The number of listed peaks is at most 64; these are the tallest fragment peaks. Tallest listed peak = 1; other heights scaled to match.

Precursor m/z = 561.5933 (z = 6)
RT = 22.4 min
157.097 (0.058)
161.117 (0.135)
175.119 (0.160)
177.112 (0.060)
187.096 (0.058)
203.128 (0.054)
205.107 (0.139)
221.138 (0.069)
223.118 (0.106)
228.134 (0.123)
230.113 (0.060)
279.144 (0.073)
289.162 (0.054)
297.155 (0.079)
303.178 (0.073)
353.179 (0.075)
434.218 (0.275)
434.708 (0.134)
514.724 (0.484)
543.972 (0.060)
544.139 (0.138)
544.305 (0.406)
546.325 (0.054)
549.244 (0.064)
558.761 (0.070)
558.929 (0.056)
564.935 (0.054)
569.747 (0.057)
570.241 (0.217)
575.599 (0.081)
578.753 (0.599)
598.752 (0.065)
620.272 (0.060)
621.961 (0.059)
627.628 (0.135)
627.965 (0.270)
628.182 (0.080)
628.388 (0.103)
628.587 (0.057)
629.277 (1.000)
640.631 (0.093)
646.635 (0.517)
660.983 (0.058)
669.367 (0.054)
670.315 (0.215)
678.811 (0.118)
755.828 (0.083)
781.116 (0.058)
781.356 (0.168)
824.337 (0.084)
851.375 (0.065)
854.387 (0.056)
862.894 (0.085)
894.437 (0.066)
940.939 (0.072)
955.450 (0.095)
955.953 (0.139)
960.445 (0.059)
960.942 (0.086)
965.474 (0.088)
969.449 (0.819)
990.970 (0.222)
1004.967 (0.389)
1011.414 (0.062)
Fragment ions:
175.12 y1 +R
303.18 y3 +GA
434.22 y4 +M
549.24 y5 +D
353.18 y6(2+) +R
434.71 y7(2+) +Y
514.72 y8(2+) +C[Carbamidomethyl]
578.75 y9(2+) +Q
629.28 y10(2+) +T
678.81 y11(2+) +V
755.83 b12(2+)
862.89 b14(2+) +LT
575.60 b14(3+)
940.94 b16(2+) +VG
627.63 b16(3+)
969.45 b17(2+) +G
646.64 b17(3+)
1004.97 b18(2+) +A
670.32 b18(3+)
851.38 y7-17
1011.41 y8-17
569.75 y9-18(2+)
570.24 y9-17(2+)
854.39 b14-17(2+)
960.45 b17-18(2+)
960.94 b17-17(2+)
558.76 prec-17(6+)
157.10 int. VG
228.13 int. GAV
230.11 int. TQ
558.93 prec-17(6+) 13C
627.97 b16(3+) 13C
Proposed peptide: SGTHNMYREYRDLTVGGAVTQC[Carbamidomethyl]YRDMGAR
Est. probability: 0.99
Modifications: carbamidomethylation on C22
Formula: C139H218N46O46S3
Backbone bonds with an ion: 14 of 28
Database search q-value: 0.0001

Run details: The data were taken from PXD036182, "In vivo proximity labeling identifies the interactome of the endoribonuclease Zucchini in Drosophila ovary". The biological source of the sample is Drosophila melanogaster. Sample details: material: ovary; genotype: transgenic Zucchini-TurboID; treatment: bait: Zucchini-TurboID; extract: streptavidin-enriched biotinylated peptides. For digestion, trypsin was used. Data were collected with HCD fragmentation on Orbitrap Eclipse.